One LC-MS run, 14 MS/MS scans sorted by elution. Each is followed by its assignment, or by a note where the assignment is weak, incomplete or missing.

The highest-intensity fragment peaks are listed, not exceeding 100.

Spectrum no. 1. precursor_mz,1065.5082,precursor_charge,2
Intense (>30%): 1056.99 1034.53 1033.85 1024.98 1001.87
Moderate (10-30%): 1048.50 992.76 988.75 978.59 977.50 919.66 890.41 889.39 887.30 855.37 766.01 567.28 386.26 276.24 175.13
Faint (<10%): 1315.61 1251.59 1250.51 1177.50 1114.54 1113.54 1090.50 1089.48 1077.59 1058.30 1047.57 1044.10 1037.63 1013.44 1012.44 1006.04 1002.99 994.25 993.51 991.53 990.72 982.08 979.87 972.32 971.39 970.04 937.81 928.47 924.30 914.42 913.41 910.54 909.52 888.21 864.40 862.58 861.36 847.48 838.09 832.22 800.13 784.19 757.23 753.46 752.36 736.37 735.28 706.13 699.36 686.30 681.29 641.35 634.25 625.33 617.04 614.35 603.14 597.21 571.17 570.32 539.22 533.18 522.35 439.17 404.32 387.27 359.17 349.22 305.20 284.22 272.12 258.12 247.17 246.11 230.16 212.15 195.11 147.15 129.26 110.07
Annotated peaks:
imm. H 110.07
y1 175.13
y2 246.11
b2-H2O 258.12
b2 276.24
b3-H2O 386.26
b3 404.32
a4 539.22
b4 567.28
y5 597.21
b6-NH3 735.28
b6 752.36
a7 861.36
b7 889.39
b17²⁺ 978.59
y17²⁺ 1001.87
p-H2O²⁺ 1056.99
b9 1089.48
b9 13C 1090.50
Assignment: KFQYGQHTVTLETGM[Oxidation]M[Oxidation]AR (99%)
Measured neutral mass: 2129.002 Da | Order not shown by the fragments: G5-Q6, T8-V9, T10-T13, G14-M16

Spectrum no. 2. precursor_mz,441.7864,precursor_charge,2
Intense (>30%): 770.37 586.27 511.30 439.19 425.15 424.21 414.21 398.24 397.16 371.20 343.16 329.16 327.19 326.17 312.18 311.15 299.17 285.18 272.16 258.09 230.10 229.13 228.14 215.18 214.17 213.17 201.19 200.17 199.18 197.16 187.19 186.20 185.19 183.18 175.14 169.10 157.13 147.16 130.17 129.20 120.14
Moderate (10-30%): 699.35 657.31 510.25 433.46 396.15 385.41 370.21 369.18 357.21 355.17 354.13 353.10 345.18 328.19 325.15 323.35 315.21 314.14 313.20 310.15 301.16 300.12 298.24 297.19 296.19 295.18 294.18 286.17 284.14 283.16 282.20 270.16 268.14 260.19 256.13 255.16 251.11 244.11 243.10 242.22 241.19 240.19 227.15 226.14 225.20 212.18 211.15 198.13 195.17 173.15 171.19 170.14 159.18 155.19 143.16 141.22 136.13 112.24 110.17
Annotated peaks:
y1 147.16
a2 185.19
b2-H2O 195.17
b2 213.17
a3 298.24
b3 326.17
y7²⁺ 385.41
b5 510.25
Assignment: IVLLAPEK (90%)
Measured neutral mass: 881.558 Da | Order not shown by the fragments: L4-A5, P6-E7

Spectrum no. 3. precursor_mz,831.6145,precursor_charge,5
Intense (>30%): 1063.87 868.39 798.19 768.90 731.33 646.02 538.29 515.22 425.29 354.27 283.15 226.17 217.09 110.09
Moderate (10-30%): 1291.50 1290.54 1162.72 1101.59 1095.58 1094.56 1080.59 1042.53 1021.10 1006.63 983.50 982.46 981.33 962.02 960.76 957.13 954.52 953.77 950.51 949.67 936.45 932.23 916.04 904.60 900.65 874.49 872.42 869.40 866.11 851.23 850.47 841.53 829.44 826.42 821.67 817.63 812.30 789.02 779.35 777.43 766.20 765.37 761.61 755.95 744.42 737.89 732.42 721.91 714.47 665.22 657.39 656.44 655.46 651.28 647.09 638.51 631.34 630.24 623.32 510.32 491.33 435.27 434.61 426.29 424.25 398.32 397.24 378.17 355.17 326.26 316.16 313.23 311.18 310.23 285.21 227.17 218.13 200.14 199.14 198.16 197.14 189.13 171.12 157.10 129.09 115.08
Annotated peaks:
imm. H 110.09
y1-H2O 129.09
a2 189.13
y2-H2O 200.14
b2 217.09
y2 218.13
b3 316.16
y3 378.17
y4 515.22
y5 630.24
y11²⁺ 646.02
y6 731.33
y6 13C 732.42
y7 868.39
a10 954.52
y8 981.33
b10 982.46
y9 1094.56
y11 or y22²⁺ 1290.54
Assignment: TDVPQGSAILGAISGAHHVHQMAEHYGVPVILHTDHC[Carbamidomethyl]AK (90%)
Measured neutral mass: 4153.036 Da | Order not shown by the fragments: T1-D2, P4-L10, G11-V28, P29-V30, A38-K39

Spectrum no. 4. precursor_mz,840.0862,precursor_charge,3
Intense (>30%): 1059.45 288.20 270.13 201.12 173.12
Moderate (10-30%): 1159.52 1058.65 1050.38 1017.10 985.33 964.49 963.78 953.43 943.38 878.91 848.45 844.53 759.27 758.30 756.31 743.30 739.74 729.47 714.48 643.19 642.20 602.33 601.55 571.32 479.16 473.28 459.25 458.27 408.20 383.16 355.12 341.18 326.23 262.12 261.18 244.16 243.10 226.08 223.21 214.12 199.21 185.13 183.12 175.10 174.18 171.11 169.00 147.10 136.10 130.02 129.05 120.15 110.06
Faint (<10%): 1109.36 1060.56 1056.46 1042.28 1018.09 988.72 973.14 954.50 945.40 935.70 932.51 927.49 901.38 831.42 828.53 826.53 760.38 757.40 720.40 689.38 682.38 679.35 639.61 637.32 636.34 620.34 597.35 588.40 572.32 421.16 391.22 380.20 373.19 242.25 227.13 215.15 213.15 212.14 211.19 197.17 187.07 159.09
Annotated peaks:
imm. F 120.15
y1-H2O 129.05
imm. Y 136.10
y1 147.10
imm. W 159.09
a2 173.12
b2-H2O 183.12
b2 201.12
y2-H2O 243.10
y2 261.18
b3-H2O 270.13
b3 288.20
a4 373.19
y3-NH3 391.22
y3 408.20
y4 479.16
y6 743.30
y7-H2O 826.53
y14²⁺ 831.42
y7 844.53
y8 901.38
y16²⁺ 953.43
y10 1059.45
y10 13C 1060.56
b10 1159.52
Assignment: SISIPDQDRFWLSAGTTYAFNK with an M+1 precursor (90%)
Measured neutral mass: 2517.237 Da (M+1 peak) | Order not shown by the fragments: S1-I2, I4-D6, Q7-D8, R9-F10, W11-L12, S13-A14, T17-Y18

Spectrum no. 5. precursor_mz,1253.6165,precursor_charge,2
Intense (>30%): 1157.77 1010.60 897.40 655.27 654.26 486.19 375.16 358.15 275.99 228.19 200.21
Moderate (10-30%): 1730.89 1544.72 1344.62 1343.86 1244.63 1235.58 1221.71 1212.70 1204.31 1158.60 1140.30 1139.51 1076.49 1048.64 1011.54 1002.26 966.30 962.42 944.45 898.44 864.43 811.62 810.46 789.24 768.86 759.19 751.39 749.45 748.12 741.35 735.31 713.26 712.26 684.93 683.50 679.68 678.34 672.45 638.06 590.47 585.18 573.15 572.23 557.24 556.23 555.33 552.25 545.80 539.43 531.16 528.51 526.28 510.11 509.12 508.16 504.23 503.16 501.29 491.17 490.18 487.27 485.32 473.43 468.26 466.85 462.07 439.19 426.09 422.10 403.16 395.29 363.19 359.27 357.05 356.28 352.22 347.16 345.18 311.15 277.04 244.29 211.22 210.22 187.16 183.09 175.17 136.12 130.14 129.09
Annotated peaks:
y1-H2O 129.09
a2 200.21
b2-H2O 210.22
b2 228.19
y2 275.99
y3 or a3 347.16
b3-H2O 357.05
b3-NH3 358.15
b3-NH3 13C 359.27
b3 375.16
b4-H2O 485.32
b4-NH3 486.19
b4-NH3 13C 487.27
b4 503.16
b5-H2O 572.23
b5-NH3 573.15
b5 590.47
y6 654.26
y6 13C 655.27
y11²⁺ 672.45
b6-NH3 759.19
y7 810.46
y8 897.40
y8 13C 898.44
b8-H2O 944.45
b8 962.42
y17²⁺ 1002.26
y9 1010.60
y9 13C 1011.54
y19²⁺ or y10-H2O 1139.51
y10 1157.77
y10 13C 1158.60
y11 1343.86
Assignment: QVM[Oxidation]QSWADAEWFLSRPPLAEK with an M+1 precursor (90%)
Measured neutral mass: 2505.218 Da (M+1 peak) | Order not shown by the fragments: Q1-V2, W6-D8, A9-E10, P16-A19, E20-K21

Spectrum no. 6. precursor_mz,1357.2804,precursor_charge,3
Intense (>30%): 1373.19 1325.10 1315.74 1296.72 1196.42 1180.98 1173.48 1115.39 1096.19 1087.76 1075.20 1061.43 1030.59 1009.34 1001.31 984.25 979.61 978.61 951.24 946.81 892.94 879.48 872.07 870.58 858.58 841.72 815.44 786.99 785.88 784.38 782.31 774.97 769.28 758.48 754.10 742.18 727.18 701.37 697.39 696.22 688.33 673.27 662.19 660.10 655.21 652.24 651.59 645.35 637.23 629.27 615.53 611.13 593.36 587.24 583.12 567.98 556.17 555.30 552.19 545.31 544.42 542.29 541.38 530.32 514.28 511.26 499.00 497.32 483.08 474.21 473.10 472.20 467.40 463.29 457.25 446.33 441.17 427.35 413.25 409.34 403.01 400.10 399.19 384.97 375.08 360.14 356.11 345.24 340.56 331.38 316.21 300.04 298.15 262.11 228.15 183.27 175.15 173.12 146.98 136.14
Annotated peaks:
imm. Y 136.14
y1 146.98
y2 262.11
y5 629.27
y6 758.48
y25²⁺ 1315.74
Assignment: TDAFTDTGSVGVM[Oxidation]AAVSGSSVYSNFSNGSGINSKEFGYDK (60%)
Measured neutral mass: 4068.819 Da

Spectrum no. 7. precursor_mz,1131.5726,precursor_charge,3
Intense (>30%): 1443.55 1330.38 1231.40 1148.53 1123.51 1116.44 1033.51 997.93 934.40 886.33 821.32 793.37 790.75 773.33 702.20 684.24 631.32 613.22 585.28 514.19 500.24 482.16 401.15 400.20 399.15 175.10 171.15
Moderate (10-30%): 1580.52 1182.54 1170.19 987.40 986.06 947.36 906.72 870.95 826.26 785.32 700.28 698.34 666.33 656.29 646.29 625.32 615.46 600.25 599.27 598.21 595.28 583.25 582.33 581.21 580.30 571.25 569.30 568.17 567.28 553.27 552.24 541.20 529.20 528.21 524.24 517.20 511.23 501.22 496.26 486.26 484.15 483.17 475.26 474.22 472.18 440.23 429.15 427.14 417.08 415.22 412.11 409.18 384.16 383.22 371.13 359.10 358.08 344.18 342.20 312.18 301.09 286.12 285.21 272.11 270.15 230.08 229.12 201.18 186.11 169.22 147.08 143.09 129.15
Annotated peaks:
y1-H2O 129.15
a2 143.09
y1 147.08
b2 171.15
b3 270.15
y3-H2O 344.18
b4 399.15
y4 475.26
y8²⁺ 500.24
b6 569.30
b7 698.34
y6 785.32
b16²⁺ 790.75
b17²⁺ 826.26
y7 886.33
b20²⁺ 1033.51
b12 1182.54
b29²⁺ or b16 1580.52
Assignment: AVVEGLEGSLNIPVSDAINWTNNITYM[Oxidation]LQSK (90%)
Measured neutral mass: 3391.696 Da | Order not shown by the fragments: A1-V2, G5-L6, G8-I12, P13-D16, I18-W20, T21-N23, Y26-M27, L28-S30

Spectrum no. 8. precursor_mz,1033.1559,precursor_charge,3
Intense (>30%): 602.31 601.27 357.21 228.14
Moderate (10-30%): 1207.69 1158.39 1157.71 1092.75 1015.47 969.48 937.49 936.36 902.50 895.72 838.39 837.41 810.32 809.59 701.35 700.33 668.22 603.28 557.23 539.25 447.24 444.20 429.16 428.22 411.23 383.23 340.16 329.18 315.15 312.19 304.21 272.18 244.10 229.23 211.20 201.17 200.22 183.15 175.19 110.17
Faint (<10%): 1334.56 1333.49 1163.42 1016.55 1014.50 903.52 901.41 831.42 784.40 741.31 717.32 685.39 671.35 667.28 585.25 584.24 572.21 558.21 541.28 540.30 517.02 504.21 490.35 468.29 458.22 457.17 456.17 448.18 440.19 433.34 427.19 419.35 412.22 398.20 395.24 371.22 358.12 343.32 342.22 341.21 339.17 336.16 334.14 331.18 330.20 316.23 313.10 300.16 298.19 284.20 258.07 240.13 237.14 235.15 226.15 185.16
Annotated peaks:
imm. H 110.17
y1 175.19
a2 200.22
b2-NH3 211.20
b2 228.14
y2 304.21
a3 329.18
b3-H2O 339.17
b3-NH3 340.16
b3 357.21
b3 13C 358.12
b4-NH3 411.23
b4-NH3 13C 412.22
y7²⁺ 419.35
b4 428.22
y3 433.34
y4 504.21
b5-H2O 539.25
b5 557.23
y5-NH3 584.24
y5 601.27
y5 13C 602.31
b6 685.39
y6 700.33
y6 13C 701.35
b7 784.40
y14²⁺ or b14²⁺ 809.59
y7 837.41
y16²⁺ 895.72
b16-H2O²⁺ 902.50
y8 936.36
y8 13C 937.49
y20²⁺ 1157.71
Assignment: LNEAEQVMDMFGDHFGLNIVHVPAEER (99%)
Measured neutral mass: 3096.446 Da | Order not shown by the fragments: L1-N2, M8-F11, G12-I19

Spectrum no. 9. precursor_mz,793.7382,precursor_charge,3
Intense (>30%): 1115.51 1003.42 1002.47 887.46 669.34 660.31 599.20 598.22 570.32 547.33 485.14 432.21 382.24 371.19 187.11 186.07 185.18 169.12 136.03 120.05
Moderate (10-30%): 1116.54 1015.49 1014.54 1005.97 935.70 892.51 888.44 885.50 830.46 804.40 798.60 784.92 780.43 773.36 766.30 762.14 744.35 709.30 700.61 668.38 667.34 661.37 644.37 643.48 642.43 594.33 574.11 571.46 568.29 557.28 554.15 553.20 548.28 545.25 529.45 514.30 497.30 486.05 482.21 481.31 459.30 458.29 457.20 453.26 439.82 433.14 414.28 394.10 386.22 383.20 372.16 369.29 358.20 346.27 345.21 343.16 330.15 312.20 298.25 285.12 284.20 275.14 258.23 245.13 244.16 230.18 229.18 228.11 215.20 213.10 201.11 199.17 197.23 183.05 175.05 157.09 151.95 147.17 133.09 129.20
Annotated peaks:
y1-H2O 157.09
y1 175.05
a2 183.05
y3 345.21
b3 371.19
y4 432.21
y4 13C 433.14
b4 485.14
b4 13C 486.05
y5 547.33
y5 13C 548.28
b5 598.22
b5 13C 599.20
y6 660.31
y6 13C 661.37
b6 669.34
y14²⁺ 700.61
b7-H2O or b15-H2O²⁺ 766.30
y7 773.36
y16²⁺ 798.60
y8 830.46
y9 887.46
y9 13C 888.44
y10 1002.47
y10 13C 1003.42
y11 1115.51
y11 13C 1116.54
Assignment: [Gln->pyro-Glu]-QVC[Carbamidomethyl]NLADPVGQVIDGGLLDSGLR (99%)
Measured neutral mass: 2378.193 Da | Order not shown by the fragments: Q1-C3, P8-V9, G10-V12, G21-L22

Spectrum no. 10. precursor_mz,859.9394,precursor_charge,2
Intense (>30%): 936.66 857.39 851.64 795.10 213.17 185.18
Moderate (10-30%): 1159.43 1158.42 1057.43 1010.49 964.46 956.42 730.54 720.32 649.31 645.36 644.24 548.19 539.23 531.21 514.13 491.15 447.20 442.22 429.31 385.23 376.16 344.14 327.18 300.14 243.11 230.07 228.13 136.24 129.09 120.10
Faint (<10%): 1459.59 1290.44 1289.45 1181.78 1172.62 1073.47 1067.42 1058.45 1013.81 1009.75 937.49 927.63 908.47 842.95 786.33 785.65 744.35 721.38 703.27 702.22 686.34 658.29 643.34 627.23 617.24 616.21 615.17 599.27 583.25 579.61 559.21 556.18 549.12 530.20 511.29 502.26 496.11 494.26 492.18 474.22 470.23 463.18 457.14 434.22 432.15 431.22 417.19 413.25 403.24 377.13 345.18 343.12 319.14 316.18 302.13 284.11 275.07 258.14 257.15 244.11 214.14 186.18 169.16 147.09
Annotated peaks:
y1-H2O 129.09
imm. Y 136.24
y1 147.09
b2 257.15
y3-H2O 327.18
a3 344.14
b4 429.31
y4-NH3 491.15
y10²⁺ 531.21
b6 658.29
b7 786.33
Assignment: QKDGDNKGAPLSYTPK (60%)
Measured neutral mass: 1717.864 Da

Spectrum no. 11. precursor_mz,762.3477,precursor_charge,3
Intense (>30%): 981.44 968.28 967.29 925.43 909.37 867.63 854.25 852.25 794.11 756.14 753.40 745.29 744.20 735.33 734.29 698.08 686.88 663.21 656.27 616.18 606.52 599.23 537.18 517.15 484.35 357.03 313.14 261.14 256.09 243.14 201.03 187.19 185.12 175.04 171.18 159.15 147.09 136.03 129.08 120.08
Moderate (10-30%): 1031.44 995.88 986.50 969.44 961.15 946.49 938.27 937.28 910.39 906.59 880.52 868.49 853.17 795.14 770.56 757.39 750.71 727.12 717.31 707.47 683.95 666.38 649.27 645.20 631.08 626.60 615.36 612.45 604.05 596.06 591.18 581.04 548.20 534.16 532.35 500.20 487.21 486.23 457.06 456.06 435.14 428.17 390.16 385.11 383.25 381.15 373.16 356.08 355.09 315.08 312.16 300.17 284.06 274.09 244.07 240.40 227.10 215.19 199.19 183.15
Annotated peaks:
y1 175.04
b4 356.08
b5-H2O 435.14
y4 532.35
y5 663.21
Assignment: QAGVPC[Carbamidomethyl]VPGSDGPLGDDMDKNR (75%)
Measured neutral mass: 2284.021 Da

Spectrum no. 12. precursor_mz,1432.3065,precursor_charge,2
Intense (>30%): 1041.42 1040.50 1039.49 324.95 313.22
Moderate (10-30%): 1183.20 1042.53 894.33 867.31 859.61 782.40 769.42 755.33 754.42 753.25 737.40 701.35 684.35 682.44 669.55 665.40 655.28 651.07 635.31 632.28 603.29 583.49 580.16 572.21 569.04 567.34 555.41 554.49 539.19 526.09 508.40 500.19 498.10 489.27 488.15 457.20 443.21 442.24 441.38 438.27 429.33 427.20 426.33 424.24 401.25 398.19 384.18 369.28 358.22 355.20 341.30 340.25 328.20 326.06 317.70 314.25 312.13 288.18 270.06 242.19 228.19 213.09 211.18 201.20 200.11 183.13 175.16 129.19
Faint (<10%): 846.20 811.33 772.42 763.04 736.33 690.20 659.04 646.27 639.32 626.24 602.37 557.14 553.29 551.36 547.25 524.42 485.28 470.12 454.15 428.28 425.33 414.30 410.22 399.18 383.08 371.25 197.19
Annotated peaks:
y1 175.16
b2-NH3 183.13
b2 200.11
y2 288.18
b3 313.22
y3 401.25
b4 426.33
b5 554.49
b6-NH3 665.40
b6 682.44
b7-NH3 736.33
Assignment: AQILQQAGTSVLSQANQVPQTVLSLLR (90%)
Measured neutral mass: 2862.598 Da | Order not shown by the fragments: A1-Q2, A7-S24

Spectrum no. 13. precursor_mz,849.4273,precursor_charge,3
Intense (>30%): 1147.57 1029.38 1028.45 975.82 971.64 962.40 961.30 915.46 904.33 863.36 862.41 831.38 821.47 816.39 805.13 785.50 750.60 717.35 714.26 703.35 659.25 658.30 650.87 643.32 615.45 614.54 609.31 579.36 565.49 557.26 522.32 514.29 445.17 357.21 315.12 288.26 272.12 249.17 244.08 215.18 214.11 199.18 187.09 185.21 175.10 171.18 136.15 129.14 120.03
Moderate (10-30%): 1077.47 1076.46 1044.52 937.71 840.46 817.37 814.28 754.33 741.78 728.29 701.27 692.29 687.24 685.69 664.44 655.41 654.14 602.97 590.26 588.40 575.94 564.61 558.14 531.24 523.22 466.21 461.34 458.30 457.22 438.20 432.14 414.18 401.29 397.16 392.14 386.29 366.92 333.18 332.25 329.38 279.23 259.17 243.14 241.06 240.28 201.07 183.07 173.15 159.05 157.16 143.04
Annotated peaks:
imm. F 120.03
a2 157.16
imm. W 159.05
b2 185.21
y2 187.09
a3 244.08
b3 272.12
b4 401.29
b12-H2O²⁺ 664.44
b15²⁺ 831.38
b16²⁺ 904.33
b17²⁺ 961.30
b9 1044.52
Assignment: ALSEWLTENTSLDVTFIDIPNPA (60%)
Measured neutral mass: 2545.260 Da

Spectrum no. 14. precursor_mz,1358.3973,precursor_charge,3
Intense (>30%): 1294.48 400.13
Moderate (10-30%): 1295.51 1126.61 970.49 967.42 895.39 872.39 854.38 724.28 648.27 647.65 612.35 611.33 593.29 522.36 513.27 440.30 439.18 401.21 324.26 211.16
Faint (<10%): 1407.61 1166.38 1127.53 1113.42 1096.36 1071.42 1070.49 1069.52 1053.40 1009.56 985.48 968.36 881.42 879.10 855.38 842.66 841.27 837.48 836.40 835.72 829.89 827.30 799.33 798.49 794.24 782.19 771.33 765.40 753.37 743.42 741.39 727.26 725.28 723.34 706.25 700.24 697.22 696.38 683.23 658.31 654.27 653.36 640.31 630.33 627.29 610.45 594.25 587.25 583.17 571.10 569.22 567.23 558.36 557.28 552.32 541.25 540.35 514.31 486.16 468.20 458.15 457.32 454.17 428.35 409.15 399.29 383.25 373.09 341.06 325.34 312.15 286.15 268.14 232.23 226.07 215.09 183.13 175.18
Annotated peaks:
y1 175.18
y2 232.23
b3-H2O 268.14
b4 399.29
y4 400.13
y4 13C 401.21
y5 513.27
y5 13C 514.31
b6 571.10
b7-H2O 654.27
y7 727.26
b8-H2O 753.37
b8 771.33
y8 841.27
b9-H2O 854.38
b9-H2O 13C 855.38
b9 872.39
b10-H2O 967.42
b10-H2O 13C 968.36
y9 970.49
b10 985.48
y20²⁺ 1009.56
y10 1069.52
y11 1126.61
y11 13C 1127.53
y13 1294.48
y13 13C 1295.51
y14 1407.61
Assignment: ITALGDTVTIQALSDNGASLLPLLDTALPAGVENDVLPAGR with an M+1 precursor (90%)
Measured neutral mass: 4072.170 Da (M+1 peak) | Order not shown by the fragments: I1-L4, G5-D6, T7-V8, Q11-L21, P22-A27, P29-A30, D35-V36, P38-A39

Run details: Protein cleavage by trypsin. Source instrument: Orbitrap Fusion Lumos. Low-resolution MS/MS; allow 0.5 m/z on fragment masses.